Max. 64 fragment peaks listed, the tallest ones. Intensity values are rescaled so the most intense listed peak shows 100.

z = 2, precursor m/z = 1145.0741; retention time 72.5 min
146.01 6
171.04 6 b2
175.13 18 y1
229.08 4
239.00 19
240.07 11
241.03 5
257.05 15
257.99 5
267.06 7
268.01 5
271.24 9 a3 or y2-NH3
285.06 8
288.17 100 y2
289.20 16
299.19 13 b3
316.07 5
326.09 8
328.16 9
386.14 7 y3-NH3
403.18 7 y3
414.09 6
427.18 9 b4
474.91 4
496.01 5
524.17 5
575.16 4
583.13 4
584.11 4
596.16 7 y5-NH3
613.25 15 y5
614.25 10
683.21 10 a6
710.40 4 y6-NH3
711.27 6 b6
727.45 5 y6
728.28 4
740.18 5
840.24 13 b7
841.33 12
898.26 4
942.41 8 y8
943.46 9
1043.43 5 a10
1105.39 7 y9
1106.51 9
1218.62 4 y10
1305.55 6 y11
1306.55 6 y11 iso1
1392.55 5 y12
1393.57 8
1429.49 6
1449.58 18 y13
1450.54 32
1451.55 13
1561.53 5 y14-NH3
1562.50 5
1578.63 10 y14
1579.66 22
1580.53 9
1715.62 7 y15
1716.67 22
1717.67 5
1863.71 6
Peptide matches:
1. VAQQFHEGSSIYTNNPLDLR 99%
Formula: C100H153N29O33
Theoretical neutral mass: 2288.1186 Da
Share of listed intensity explained: 48%
Backbone bonds with an ion: 16 of 19
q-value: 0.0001
Protein: Flagellar hook protein FlgE (VC_2197, Q9KQ10)
Location: 63-82
Order taken from the database: V1-A2, T13-N14, P16-L17

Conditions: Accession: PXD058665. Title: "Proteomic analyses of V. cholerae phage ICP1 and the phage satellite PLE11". Species listed for the study: Vibrio cholerae O1 biovar El Tor str. N16961 and Vibrio phage ICP1_2006_E. The study asks whether the phage satellite PLE11 builds hybrid tails from its own and ICP1 phage tail proteins. Purified virions from ICP1 infection of PLE-negative Vibrio cholerae (ICP1 virions) and of PLE11-positive V. cholerae (PLE11 virions) were analysed by gel-based proteomics to find their structural protein composition. Experimental condition: strain: ICP1_2006_Dha_E deltaCRISPR deltacas2-3; material: purified ICP1 virions; genotype: PLE-negative host; treatment: infection with ICP1_2006_Dha_E deltaCRISPR deltacas2-3 at MOI 2.5. Digested with trypsin. Spectra were acquired by HCD fragmentation; the instrument was Orbitrap Fusion Lumos. Fragment m/z values are accurate only to about 0.5.